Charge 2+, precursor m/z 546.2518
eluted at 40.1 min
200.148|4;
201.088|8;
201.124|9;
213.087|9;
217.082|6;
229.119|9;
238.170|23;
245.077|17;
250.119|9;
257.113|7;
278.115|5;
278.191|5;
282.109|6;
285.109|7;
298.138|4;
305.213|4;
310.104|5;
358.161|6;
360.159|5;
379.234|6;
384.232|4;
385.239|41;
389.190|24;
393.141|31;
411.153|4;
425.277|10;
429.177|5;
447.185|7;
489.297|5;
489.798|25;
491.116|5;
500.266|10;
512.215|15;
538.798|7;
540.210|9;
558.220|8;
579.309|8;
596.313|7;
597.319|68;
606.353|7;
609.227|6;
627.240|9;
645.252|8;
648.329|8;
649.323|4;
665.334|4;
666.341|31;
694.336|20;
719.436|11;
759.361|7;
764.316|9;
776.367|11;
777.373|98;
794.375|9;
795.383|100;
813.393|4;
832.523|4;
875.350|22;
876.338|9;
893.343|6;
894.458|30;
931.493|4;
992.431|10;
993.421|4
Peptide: VVES(+79.97)PDFSK(+4.03)
Assignment confidence: high, 99%
Modified residues: phosphorylation on S4 and a SILAC label on K9
Chemical formula: C45H67[2H]4N10O19P
Calculated mass: 1090.4886 Da
Share of listed intensity explained: 45%
Bond coverage: 7 of 8
Protein match: SEC23-interacting protein (SEC23IP, Q9Y6Y8)
Observed mass: 1090.489 Da
Fragment ions:
mz,ion
795.383,y7-98
597.319,y5
385.239,y3
666.341,y6-98
894.458,y8-98
238.170,y2
875.350,y7-18
500.266,y4
992.431,y8
213.087,internal-PD
201.124,internal-VE-28
764.316,y6
229.119,internal-VE
876.338,y7-17
579.309,y5-18
447.185,y7^2

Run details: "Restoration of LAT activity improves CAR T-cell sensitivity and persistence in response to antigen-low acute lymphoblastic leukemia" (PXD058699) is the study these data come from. Biological source: Homo sapiens. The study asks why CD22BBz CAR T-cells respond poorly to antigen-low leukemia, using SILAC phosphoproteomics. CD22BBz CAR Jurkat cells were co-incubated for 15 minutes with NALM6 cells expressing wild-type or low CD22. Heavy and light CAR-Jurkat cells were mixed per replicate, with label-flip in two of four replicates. Recorded for this sample: strain: Jurkat (CD22BBz CAR clone) co-incubated with NALM6; material: cells; time: 15 min co-incubation; extract: phosphopeptides (TiO2 and Fe-NTA enrichment); fraction: high pH fraction 6. The proteins underwent trypsin digestion. How were the spectra acquired? On Q Exactive HF-X, using HCD.